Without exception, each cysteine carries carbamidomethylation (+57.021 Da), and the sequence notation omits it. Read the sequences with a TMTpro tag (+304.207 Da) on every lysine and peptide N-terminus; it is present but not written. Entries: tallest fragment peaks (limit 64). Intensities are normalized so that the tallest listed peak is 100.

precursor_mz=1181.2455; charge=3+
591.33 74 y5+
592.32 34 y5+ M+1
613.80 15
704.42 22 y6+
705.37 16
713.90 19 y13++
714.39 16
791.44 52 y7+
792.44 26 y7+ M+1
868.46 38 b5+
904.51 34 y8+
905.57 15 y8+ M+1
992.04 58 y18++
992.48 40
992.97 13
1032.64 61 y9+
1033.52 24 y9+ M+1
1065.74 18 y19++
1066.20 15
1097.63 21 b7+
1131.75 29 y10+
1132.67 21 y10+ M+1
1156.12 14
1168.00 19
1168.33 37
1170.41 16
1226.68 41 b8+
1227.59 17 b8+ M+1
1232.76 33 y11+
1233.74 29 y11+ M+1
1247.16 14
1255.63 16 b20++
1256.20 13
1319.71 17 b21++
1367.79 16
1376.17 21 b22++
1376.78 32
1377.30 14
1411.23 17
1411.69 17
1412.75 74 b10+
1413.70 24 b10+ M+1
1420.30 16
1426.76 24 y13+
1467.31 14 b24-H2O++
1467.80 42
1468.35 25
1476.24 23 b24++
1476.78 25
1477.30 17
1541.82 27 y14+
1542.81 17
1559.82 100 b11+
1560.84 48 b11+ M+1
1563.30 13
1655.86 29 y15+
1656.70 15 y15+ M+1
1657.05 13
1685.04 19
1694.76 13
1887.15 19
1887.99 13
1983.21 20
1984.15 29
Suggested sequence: LTGYETQEGEFPMVNN[+0.9840]GHTVQISLPSTMR 0.95
Precursor error: -1.2 ppm | Share of listed intensity explained: 65% | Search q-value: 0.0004 | Protein: Carbonic anhydrase (CA6, F7GGG0) | Protein positions: 72-100

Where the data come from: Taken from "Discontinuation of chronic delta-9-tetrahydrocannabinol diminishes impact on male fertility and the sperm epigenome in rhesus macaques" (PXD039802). The sample under study is from Macaca mulatta. The sample: run type: fraction series; material: seminal fluid; mixed conditions: pre-THC, moderate THC, heavy THC and post-discontinuation samples plus pooled reference. Proteolytic enzyme: trypsin. The instrument used was Orbitrap Fusion. Low-resolution MS/MS; allow 0.5 m/z on fragment masses.